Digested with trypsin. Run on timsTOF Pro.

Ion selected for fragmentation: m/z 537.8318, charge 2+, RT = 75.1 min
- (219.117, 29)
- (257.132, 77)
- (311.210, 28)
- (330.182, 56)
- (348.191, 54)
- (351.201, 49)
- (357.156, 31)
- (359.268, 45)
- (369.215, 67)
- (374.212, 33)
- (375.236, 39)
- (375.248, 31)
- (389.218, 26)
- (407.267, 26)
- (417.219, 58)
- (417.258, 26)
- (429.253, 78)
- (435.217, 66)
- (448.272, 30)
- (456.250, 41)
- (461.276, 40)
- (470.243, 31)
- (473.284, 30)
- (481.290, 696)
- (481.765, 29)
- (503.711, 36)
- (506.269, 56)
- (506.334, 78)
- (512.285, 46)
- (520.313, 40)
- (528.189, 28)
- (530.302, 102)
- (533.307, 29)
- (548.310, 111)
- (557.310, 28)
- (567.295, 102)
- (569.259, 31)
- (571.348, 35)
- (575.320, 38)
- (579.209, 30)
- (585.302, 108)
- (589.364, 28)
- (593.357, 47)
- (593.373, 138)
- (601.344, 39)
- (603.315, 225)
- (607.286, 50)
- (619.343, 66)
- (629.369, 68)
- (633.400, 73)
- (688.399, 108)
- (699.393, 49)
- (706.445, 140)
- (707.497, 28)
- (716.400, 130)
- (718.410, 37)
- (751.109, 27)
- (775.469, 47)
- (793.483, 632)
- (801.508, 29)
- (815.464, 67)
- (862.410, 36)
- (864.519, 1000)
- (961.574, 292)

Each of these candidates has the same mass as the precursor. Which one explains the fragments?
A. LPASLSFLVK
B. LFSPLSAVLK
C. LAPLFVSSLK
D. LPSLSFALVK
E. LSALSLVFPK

A fits best.

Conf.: confident, 99%
Fragment annotation: [(330.182, "internal LSF-H2O"), (348.191, "internal LSF"), (351.201, "b4-H2O"), (359.268, "y3"), (369.215, "b4"), (456.250, "internal PASLS"), (461.276, "internal LSFL"), (481.290, "y9++"), (506.334, "y4"), (593.373, "y5"), (603.315, "internal PASLSF"), (688.399, "a7"), (706.445, "y6"), (716.400, "b7"), (775.469, "y7-H2O"), (793.483, "y7"), (864.519, "y8"), (961.574, "y9")]